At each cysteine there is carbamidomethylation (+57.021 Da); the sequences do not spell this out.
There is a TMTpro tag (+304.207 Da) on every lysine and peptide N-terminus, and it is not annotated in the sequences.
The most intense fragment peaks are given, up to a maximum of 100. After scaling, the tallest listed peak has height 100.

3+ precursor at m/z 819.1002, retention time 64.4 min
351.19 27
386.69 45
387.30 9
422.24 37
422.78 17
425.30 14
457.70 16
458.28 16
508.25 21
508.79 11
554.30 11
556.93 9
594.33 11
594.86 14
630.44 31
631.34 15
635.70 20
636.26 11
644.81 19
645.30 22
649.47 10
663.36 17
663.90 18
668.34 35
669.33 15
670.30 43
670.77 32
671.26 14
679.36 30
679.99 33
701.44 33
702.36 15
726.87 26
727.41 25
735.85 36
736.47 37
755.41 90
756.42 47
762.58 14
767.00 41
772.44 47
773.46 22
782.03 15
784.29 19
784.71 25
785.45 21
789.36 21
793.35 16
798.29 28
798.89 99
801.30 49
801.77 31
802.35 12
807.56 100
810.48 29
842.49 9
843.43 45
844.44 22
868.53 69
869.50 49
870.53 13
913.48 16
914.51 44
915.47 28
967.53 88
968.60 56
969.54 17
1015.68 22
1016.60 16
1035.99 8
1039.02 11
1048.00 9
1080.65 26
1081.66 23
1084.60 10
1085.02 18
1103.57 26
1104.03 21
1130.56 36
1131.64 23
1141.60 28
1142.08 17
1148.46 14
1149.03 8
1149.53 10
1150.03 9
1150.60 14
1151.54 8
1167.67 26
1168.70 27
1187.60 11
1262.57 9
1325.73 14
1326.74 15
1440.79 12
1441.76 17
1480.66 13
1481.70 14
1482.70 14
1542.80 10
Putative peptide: GPGGGAAAATDGTSIVLSNEHLR
Confidence in the match: secure
Mods: only the fixed ones
Explained intensity: 45%
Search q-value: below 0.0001
Taxon: Streptomyces formicae
Fragment matches: 425.30: y3+; 554.30: y4+; 556.93: b11-H2O++; 594.33: b12++; 630.44: b5+; 631.34: b5+ isotope; 645.30: b13++; 663.36: y12++; 668.34: y5+; 669.33: y5+ isotope; 679.36: b14-H2O++; 701.44: b6+; 702.36: b6+ isotope; 735.85: b15-H2O++; 755.41: y6+; 756.42: y6+ isotope; 772.44: b7+; 773.46: b7+ isotope; 785.45: b16-H2O++; 843.43: b8+; 844.44: b8+ isotope; 868.53: y7+; 869.50: y7+ isotope; 913.48: y18++; 914.51: b9+; 915.47: b9+ isotope; 967.53: y8+; 968.60: y8+ isotope; 1048.00: y22++; 1080.65: y9+; 1085.02: b21++; 1130.56: b11+; 1131.64: b11+ isotope; 1150.60: y10-NH3+; 1151.54: y10-NH3+ isotope; 1167.67: y10+; 1187.60: b12+; 1325.73: y12+; 1440.79: y13+

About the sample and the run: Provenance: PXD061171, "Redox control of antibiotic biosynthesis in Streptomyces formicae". Material from Streptomyces formicae was analysed. Conditions of this sample: material: whole-cell biomass; medium: SFM agar; time: 5 days growth. Enzyme used for proteolysis: trypsin. Setup: Orbitrap Eclipse, CID. Fragment masses are of low resolution, good to about 0.5 m/z.